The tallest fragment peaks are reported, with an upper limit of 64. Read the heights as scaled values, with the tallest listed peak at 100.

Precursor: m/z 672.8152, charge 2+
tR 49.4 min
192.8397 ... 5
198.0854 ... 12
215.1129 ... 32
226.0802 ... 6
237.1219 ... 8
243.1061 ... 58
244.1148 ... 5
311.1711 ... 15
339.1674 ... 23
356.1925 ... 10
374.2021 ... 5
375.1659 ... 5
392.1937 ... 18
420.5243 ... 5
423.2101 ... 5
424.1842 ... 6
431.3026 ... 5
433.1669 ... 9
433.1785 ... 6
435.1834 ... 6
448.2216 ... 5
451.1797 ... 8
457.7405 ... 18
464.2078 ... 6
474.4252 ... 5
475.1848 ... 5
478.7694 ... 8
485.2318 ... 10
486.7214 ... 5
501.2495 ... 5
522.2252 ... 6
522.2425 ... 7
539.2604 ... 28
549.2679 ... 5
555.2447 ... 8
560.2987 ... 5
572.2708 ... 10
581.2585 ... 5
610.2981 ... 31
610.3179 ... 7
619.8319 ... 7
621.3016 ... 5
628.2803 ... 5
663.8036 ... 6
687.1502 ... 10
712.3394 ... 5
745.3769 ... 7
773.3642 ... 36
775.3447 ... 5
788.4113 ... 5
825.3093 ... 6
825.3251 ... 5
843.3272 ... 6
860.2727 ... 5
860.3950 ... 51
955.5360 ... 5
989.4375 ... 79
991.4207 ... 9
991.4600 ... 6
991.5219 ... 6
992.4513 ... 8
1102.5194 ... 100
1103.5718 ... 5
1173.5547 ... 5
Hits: {"(cam)-NALESYAFNMK": "85%", "none of these": "15%"}
Calculated mass: 1343.6180 Da | Precursor error: -1.6 ppm | Share of listed intensity explained: 65% | Cleavages seen: 8 of 10 | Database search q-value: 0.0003 | Measured neutral mass: 1343.616 Da
Peak identities:
215.1129	a2
226.0802	b2-NH3
243.1061	b2
339.1674	b3-NH3
356.1925	b3
375.1659	y3-NH3
392.1937	y3
451.1797	int(ESYA)
485.2318	b4
522.2425	y4-NH3
539.2604	y4
555.2447	b5-NH3
572.2708	b5
610.2981	y5
663.8036	parent-H2O^2+
773.3642	y6
860.3950	y7
989.4375	y8
1102.5194	y9
1173.5547	y10

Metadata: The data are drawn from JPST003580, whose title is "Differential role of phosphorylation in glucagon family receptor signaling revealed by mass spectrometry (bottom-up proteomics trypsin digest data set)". In terms of species, the sample is from Homo sapiens. Conditions of this sample: strain: FreeStyle 293-F; material: cells; treatment: GIP (1-42); dose: 1 µM; time: 10 min. The proteins underwent trypsin digestion.